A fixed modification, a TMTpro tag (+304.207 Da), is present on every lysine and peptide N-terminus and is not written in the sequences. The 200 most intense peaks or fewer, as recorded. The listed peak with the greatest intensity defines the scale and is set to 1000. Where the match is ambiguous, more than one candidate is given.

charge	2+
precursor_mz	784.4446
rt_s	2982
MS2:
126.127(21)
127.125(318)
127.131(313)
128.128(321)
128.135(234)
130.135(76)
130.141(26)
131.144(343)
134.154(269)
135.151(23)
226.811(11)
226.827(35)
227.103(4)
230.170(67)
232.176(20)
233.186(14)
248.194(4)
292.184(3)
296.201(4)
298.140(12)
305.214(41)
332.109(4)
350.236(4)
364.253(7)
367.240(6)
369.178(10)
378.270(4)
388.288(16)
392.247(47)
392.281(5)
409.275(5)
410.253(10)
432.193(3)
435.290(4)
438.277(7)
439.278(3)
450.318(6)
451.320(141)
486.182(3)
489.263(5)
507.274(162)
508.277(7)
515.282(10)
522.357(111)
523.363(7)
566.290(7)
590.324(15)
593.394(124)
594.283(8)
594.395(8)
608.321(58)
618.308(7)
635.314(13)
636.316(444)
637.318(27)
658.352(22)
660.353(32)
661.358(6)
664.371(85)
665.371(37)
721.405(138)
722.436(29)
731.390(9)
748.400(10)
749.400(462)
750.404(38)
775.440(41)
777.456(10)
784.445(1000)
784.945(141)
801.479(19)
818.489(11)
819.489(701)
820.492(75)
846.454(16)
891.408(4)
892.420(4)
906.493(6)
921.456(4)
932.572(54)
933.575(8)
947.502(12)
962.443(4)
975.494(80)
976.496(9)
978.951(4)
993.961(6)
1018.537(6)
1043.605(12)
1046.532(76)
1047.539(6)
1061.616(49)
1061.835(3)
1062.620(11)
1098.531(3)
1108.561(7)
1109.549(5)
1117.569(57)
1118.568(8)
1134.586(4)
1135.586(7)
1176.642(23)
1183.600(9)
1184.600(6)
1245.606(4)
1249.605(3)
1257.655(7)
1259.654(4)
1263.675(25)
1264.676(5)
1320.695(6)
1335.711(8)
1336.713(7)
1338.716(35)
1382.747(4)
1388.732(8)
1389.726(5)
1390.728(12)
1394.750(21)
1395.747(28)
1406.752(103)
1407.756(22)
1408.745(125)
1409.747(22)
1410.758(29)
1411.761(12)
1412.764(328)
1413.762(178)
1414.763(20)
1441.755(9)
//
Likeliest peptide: SDEIPEAAK 99%
Mods: only the fixed ones
Theoretical neutral mass: 1566.8750 Da
Bond coverage: 8 of 8
Neutral mass: 1566.875 Da
Stretches of unproven order: none
Ions assigned:
126.127 → reporter
127.125 → reporter
127.131 → reporter
128.128 → reporter
128.135 → reporter
130.135 → reporter
130.141 → reporter
131.144 → reporter
134.154 → reporter
135.151 → reporter
227.103 → internal PE
298.140 → internal PEA
305.214 → intact tag
364.253 → a1
369.178 → internal PEAA
392.247 → b1
451.320 → y1
489.263 → b2-H2O
507.274 → b2
508.277 → b2 isotope
522.357 → y2
523.363 → y2 isotope
593.394 → y3
594.395 → y3 isotope
608.321 → a3
618.308 → b3-H2O
636.316 → b3
637.318 → b3 isotope
721.405 → a4
722.436 → y4
731.390 → b4-H2O
749.400 → b4
750.404 → b4 isotope
775.440 → prec-H2O 2+
784.445 → prec 2+
784.945 → prec 2+ isotope
801.479 → y5-H2O
819.489 → y5
820.492 → y5 isotope
846.454 → b5
932.572 → y6
933.575 → y6 isotope
947.502 → a6
975.494 → b6
976.496 → b6 isotope
1018.537 → a7
1043.605 → y7-H2O
1046.532 → b7
1047.539 → b7 isotope
1061.616 → y7
1062.620 → y7 isotope
1117.569 → b8
1118.568 → b8 isotope
1176.642 → y8

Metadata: Protease: trypsin. Instrument of acquisition: Orbitrap Fusion Lumos.